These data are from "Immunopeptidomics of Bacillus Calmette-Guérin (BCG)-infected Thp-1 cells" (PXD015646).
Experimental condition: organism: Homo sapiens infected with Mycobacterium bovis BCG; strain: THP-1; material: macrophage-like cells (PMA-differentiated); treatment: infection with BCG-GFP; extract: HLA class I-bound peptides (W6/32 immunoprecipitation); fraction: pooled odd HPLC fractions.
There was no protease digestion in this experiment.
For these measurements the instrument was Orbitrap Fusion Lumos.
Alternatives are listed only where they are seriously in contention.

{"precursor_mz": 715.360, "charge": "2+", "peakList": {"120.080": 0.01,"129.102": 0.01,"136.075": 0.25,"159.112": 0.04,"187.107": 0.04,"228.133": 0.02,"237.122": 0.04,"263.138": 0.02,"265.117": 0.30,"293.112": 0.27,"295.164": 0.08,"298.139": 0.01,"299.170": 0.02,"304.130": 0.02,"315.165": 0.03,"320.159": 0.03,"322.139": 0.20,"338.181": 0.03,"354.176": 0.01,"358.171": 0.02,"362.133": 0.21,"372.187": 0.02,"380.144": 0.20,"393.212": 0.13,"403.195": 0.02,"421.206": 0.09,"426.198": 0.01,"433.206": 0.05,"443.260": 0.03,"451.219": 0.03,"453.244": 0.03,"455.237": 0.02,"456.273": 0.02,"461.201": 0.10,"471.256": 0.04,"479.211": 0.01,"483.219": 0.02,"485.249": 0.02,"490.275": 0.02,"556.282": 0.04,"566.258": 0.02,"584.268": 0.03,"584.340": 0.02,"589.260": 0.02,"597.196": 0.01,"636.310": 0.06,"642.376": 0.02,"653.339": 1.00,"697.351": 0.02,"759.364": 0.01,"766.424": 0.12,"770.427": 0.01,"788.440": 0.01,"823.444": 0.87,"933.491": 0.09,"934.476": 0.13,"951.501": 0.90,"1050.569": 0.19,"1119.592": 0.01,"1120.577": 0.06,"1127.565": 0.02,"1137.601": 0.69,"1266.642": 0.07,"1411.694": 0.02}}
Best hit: YESVQGLPAFRY, 0.99
Mods: none; Calculated mass: 1428.7038 Da; Intensity explained: 83%; From protein: Lysosome membrane protein 2 (SCARB2, Q14108); Protein positions: 284-295
Peak assignments: y5 = 653.339 | y8 = 951.501 | y7 = 823.444 | y10 = 1137.601 | a2 = 265.117 | b2 = 293.112 | imm Y = 136.075 | b3-H2O = 362.133 | b3 = 380.144 | y9 = 1050.569 | y8-NH3 = 934.476 | y6 = 766.424 | b4-H2O = 461.201 | y11 = 1266.642 | y5-NH3 = 636.310 | y10-NH3 = 1120.577 | internal SV = 187.107 | internal SV-CO = 159.112 | y4 = 556.282 | y2 = 338.181 | a4 = 451.219 | internal SVQ = 315.165 | internal SVQG = 372.187 | y3 = 485.249 | internal VQ = 228.133 | internal QGL = 299.170 | b5-H2O = 589.260 | y10-H2O = 1119.592 | b4 = 479.211 | b7-H2O = 759.364 | imm F = 120.080